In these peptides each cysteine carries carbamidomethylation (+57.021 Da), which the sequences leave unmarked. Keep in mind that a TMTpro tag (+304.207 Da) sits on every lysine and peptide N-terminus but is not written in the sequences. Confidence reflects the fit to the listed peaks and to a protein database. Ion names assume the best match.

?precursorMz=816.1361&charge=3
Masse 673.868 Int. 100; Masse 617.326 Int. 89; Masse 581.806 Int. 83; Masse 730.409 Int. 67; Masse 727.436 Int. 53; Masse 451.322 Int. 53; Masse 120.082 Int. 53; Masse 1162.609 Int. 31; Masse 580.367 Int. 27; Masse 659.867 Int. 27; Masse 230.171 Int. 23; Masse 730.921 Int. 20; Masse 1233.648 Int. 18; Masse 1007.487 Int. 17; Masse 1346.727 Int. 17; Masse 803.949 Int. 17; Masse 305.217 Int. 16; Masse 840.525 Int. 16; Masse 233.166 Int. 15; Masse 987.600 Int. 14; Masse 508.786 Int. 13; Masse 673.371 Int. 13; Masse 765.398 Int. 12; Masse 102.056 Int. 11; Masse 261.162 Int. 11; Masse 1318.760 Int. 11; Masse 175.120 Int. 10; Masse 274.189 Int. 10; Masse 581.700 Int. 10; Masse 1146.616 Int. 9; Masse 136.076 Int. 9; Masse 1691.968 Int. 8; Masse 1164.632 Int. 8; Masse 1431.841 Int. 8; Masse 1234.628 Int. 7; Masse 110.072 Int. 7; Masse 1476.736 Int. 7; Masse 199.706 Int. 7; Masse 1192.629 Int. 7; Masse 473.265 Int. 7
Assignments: 673.868: b9^2 | 617.326: b8^2 | 581.806: b7^2 | 730.409: b10^2 | 727.436: y3 | 451.322: y1 | 120.082: immonium F | 1162.609: b7 | 580.367: y2 | 1233.648: b8 | 1346.727: b9 | 803.949: b11^2 | 305.217: whole tag | 840.525: y4 | 233.166: internal LF-CO | 987.600: y5 | 102.056: immonium E | 261.162: internal LF
Top hit: SQREELDAILFIFEK
Match probability: 99%
Formula: C100[13C]14H182N22[15N]4O32 | Share of listed intensity explained: 73% | Protein: Ral GTPase-activating protein subunit alpha-1 (Ralgapa1, Q6GYP7) | Position in protein: 76-90 | Observed mass: 2445.386 Da | Order taken from the database: S1-D7

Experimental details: Source organism: Mus musculus. Experimental condition: material: medial prefrontal cortex. The protease used was trypsin. MS used: Orbitrap Fusion Lumos.